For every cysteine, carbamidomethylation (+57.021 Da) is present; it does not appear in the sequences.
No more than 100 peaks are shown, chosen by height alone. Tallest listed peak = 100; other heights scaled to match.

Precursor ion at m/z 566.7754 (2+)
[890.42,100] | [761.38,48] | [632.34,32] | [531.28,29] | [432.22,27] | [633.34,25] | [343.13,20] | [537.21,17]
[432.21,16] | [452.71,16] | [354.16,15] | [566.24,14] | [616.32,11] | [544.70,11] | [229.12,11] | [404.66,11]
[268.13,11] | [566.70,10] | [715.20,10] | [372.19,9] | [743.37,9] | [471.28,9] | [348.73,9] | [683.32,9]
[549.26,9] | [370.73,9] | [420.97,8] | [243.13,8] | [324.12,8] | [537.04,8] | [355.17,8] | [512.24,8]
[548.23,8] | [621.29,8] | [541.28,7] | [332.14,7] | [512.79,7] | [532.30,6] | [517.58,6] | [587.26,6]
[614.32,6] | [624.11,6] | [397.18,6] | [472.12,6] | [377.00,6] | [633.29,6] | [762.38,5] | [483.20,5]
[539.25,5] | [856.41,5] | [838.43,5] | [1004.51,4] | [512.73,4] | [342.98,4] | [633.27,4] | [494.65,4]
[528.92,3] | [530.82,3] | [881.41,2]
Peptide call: ELEETVAGER
Confidence: firm
Competing matches: -
PTMs: none
Formula: C46H77N13O20
Calculated monoisotopic mass: 1131.5408 Da
Error: -4.0 ppm
Backbone bonds with an ion: 5 of 9
Protein: Lamin-B2 (LMNB2, F1MJI7)
Residues: 341-350
Stretches of unproven order: E1-L2, A7-R10
Explained peaks:
y4: 432.22
y5: 531.28
y6: 632.34
y7: 761.38
y8: 890.42
b2: 243.13
y6-H2O: 614.32
y7-H2O: 743.37
y7-H2O^2: 372.19
b3-H2O: 354.16
b4-H2O: 483.20
b6-H2O: 683.32
b3-H2O 13C: 355.17
y6 13C: 633.34
y7 13C: 762.38

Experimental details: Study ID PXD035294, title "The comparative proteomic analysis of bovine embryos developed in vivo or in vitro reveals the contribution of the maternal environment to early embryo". The sample was obtained from Bos taurus. Cleaved with trypsin. Run on timsTOF.